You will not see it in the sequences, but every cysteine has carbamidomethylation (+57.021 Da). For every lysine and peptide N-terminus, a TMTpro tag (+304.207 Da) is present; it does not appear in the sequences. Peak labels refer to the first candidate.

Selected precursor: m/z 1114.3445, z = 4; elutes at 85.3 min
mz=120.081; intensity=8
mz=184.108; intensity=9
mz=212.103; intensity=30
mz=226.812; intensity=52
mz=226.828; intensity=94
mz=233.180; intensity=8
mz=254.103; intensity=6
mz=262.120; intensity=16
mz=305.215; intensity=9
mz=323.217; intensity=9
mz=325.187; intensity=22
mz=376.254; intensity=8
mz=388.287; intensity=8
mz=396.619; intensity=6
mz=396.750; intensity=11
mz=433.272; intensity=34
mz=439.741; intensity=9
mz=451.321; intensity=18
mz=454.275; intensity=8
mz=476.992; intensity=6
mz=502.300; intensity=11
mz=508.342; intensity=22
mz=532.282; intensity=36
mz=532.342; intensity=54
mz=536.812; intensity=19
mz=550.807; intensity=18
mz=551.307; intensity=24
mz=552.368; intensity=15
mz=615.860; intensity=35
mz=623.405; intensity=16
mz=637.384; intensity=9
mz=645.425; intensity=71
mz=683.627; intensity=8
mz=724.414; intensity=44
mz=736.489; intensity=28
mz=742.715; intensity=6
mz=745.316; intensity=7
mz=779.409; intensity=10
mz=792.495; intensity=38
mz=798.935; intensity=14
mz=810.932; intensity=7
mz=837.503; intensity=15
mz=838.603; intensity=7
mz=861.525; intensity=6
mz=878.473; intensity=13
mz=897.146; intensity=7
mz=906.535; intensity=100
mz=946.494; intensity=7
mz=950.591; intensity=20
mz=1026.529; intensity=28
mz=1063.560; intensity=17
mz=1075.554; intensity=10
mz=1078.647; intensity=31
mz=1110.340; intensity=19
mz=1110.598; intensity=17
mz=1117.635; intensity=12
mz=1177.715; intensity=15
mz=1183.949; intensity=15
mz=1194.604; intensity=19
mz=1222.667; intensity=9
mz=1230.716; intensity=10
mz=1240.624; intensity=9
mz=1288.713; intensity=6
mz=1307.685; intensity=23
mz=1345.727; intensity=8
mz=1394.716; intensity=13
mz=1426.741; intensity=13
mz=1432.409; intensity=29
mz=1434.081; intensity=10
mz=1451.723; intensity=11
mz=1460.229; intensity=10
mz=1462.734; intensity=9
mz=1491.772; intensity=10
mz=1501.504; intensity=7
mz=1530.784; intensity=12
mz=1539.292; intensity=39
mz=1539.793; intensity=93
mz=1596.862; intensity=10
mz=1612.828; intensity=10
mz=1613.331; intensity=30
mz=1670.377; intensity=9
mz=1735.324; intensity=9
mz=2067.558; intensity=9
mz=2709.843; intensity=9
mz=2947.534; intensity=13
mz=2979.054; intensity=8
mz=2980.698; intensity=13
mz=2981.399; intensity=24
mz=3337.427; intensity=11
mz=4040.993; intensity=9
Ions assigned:
120.081	imm. F
305.215	tag ion
325.187	int PNL
433.272	b1
451.321	y1
532.342	b2
552.368	y2
623.405	y3
645.425	b3
736.489	y4
792.495	b4
798.935	y11^2
906.535	b5
1026.529	y21^3
1075.554	y22^3
1117.635	b7
1230.716	b8
1530.784	y21-NH3^2
1539.292	y21^2
1539.793	y21^2 13C
1596.862	y11
1612.828	y22^2
1613.331	y22^2 13C
Shortlist: {"QVIFNPNLFPYENMEGKIDRPEEYADIATK": "90%"}
Modified residues: only the fixed ones
Precursor error: +0.9 ppm
Bond coverage: 13 of 29
Order not fixed by the main ion series: P6-N7, P10-D19, R20-D26

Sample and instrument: Cleavage enzyme: trypsin. MS used: Orbitrap Fusion Lumos.